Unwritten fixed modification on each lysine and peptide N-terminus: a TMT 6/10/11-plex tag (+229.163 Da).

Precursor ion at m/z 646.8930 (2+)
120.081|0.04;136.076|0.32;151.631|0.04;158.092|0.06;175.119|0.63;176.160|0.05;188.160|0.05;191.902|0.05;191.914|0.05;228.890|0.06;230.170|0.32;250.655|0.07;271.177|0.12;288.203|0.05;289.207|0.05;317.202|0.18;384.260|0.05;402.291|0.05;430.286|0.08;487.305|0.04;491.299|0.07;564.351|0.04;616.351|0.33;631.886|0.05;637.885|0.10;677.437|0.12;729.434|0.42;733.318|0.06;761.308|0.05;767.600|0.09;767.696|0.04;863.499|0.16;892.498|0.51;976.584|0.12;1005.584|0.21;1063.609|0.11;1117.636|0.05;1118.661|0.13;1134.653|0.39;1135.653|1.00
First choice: SIGEIYILR
Match confidence: almost certain
Modified residues: only the fixed ones
Chemical formula: C57[13C]4H102N13[15N]O16
Error: +0.9 ppm
Matched intensity: 64%
Bonds covered: 8 of 8
Order not shown by the fragments: none
Fragment ions: 175.12 = y1, 288.20 = y2, 564.35 = y4, 677.44 = y5, 863.50 = y7, 976.58 = y8, 317.20 = b1, 430.29 = b2, 487.31 = b3, 616.35 = b4, 729.43 = b5, 892.50 = b6, 1005.58 = b7, 1118.66 = b8, 158.09 = y1-NH3, 271.18 = y2-NH3, 384.26 = y3-NH3, 289.21 = a1, 402.29 = a2, 637.89 = parent-H2O^2+, 136.08 = immonium Y, 230.17 = tag ion

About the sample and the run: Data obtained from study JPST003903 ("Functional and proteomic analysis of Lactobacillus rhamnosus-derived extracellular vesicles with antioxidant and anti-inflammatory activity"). Species: Lacticaseibacillus rhamnosus. Recorded for this sample: strain: BS-Pro-8 (KCTC 15876BP); material: bacterial vesicles (extracellular vesicles and cell-derived vesicles, pooled); method: TMT 6-plex, nano-LC C18, Orbitrap Exploris 480; tmt channels: extracellular vesicles and cell-derived vesicles. Digestion: trypsin. For these spectra the fragmentation method was HCD.